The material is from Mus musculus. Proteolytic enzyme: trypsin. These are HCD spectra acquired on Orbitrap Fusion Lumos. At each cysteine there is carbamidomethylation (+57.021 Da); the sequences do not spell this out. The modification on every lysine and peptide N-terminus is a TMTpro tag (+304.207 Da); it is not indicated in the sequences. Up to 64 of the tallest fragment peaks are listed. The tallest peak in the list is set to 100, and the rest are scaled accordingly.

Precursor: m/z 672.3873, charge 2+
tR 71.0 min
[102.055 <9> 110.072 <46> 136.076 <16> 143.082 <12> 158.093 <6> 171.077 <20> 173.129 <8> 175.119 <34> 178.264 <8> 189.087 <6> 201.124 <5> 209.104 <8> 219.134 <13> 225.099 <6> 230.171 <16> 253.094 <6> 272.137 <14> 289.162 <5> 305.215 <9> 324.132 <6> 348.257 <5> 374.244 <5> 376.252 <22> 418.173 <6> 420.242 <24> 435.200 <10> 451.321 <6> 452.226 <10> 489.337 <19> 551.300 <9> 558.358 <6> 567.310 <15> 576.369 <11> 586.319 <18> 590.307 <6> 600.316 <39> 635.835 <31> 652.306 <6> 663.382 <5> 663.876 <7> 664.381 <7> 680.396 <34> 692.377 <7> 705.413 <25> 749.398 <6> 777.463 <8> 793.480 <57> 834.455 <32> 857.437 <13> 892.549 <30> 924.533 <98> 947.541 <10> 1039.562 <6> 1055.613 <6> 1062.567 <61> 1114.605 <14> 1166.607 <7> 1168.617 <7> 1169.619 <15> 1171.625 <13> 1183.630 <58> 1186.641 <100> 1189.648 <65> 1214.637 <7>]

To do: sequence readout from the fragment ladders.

In neutral form, the 2+ precursor at m/z 672.3873 has a mass of 1342.760 Da.

y ladder, read from the C-terminal end, beginning with water plus a proton (19.018):
y1 175.119: +156.101 = R
y2 289.162: +114.043 = N
y3 452.226: +163.064 = Y
y4 551.300: +99.074 = V
y5 664.381: +113.081 = L/I
y6 777.463: +113.082 = L/I
y7 924.533: +147.070 = F
End of the y ladder to MH+: 419.23 = D with the terminal +304.21

b series, read from the N-terminus, beginning at a proton (1.007):
b1 420.242: +419.235 = D with the terminal +304.21
b2 567.310: +147.068 = F
b3 680.396: +113.086 = L/I
b4 793.480: +113.084 = L/I
b5 892.549: +99.069 = V
b6 1055.613: +163.064 = Y
The last b ion falls 270.14 short of MH+ minus water, which corresponds to maybe N + R; order not shown

The matched peptide is DFLLVYNR, calculated mass 1342.757 Da. The steps do not tell L from I, so the letters chosen there are not shown by the ladders.

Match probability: 99%
Identified fragments: {"imm(Y)": 136.076, "y1-NH3+": 158.093, "y1+": 175.119, "y2-NH3+": 272.137, "y2+": 289.162, "cleaved tag": 305.215, "int FLL": 374.244, "b1+": 420.242, "y3-NH3+": 435.200, "y3+": 452.226, "y4+": 551.300, "b2+": 567.310, "precursor-H2O++": 663.382, "precursor-NH3++": 663.876, "y5+": 664.381, "b3+": 680.396, "y6+": 777.463, "b4+": 793.480, "b5+": 892.549, "y7+": 924.533, "b6+": 1055.613}